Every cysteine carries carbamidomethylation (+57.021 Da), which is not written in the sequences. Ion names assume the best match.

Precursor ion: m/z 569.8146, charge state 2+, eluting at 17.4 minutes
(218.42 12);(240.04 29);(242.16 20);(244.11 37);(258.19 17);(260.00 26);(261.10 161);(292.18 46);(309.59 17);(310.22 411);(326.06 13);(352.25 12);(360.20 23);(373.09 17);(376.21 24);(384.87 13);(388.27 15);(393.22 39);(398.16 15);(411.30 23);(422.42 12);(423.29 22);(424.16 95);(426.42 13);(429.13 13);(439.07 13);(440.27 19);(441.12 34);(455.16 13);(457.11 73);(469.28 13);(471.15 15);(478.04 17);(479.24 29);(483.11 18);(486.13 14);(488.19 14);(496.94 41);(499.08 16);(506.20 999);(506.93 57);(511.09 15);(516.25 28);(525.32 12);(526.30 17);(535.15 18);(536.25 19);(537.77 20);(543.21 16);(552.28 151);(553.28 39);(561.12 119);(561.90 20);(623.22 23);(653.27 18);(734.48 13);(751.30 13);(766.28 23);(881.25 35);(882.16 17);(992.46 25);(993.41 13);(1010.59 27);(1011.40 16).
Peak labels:
260.00: y2 +LK
516.25: y4 +QQ
766.28: y6 +LH
881.25: y7 +D
441.12: y7^2+
1010.59: y8 +E
506.20: y8^2+
623.22: b5
240.04: b2-18
882.16: y7 13C
1011.40: y8 13C
Sequence: KEDLHQQLK, very high
Mods: none
Calculated mass: 1137.6142 Da
Error: +0.4 ppm
Bond coverage: 5 of 8
Protein's organism: Bacillus subtilis
Neutral mass: 1137.615 Da
Residues whose order the peaks leave open: L4-H5, L8-K9

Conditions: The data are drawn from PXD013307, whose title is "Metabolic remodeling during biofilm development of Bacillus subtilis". Sample: Bacillus subtilis subsp. subtilis NCIB 3610 = ATCC 6051 = DSM 10. Conditions of this sample: strain: NCIB 3610; material: pellicle biofilm cells; time: 28 h. The digest was prepared with trypsin. Fragmentation by HCD. Fragments were measured at unit resolution, so match them within 0.5 m/z.